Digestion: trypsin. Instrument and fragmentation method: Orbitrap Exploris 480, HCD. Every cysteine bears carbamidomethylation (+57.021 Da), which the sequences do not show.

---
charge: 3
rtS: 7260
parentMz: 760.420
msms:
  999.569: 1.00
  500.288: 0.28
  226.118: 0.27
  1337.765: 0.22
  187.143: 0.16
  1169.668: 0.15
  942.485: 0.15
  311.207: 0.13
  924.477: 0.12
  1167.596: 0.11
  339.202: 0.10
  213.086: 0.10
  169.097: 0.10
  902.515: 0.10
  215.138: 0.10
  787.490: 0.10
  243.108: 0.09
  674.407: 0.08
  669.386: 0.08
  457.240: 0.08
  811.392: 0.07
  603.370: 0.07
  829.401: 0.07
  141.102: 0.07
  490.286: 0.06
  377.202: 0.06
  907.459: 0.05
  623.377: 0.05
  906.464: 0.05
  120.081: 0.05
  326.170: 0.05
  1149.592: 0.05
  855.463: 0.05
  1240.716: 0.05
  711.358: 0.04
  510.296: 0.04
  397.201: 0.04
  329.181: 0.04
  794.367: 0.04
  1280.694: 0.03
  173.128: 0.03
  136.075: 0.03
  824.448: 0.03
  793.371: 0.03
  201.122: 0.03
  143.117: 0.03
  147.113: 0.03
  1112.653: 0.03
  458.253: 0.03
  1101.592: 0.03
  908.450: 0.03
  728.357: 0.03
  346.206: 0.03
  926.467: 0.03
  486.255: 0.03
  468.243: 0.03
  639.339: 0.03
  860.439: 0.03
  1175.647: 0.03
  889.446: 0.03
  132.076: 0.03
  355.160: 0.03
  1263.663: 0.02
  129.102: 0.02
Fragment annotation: y1-H2O = 129.102 | PA-CO internal = 141.102 | y1 = 147.113 | PA internal = 169.097 | SL-CO internal = 173.128 | a2 = 187.143 | SL internal = 201.122 | PD internal = 213.086 | b2 = 215.138 | QP internal = 226.118 | NQ internal = 243.108 | LPD internal = 326.170 | b3 = 329.181 | LPAG internal = 339.202 | y3 = 377.202 | b4 = 457.240 | PTSSL internal = 486.255 | y4 = 490.286 | y9(2+) = 500.288 | y5 = 603.370 | PDLALL internal = 623.377 | y13(2+) = 669.386 | y6 = 674.407 | y7 = 787.490 | b8-H2O = 811.392 | b8 = 829.401 | y8 = 902.515 | b9-H2O = 924.477 | b9 = 942.485 | y9 = 999.569 | y10 = 1112.653 | b12-H2O = 1149.592 | b12 = 1167.596 | y11 = 1169.668 | y12 = 1240.716 | b13-NH3 = 1263.663 | y13 = 1337.765
Suggested sequence: TINQPTSSLPAGLPDLALLTEK, 0.99
PTMs: none
Chemical formula: C101H171N25O34
Explained intensity: 80%
Measured neutral mass: 2278.238 Da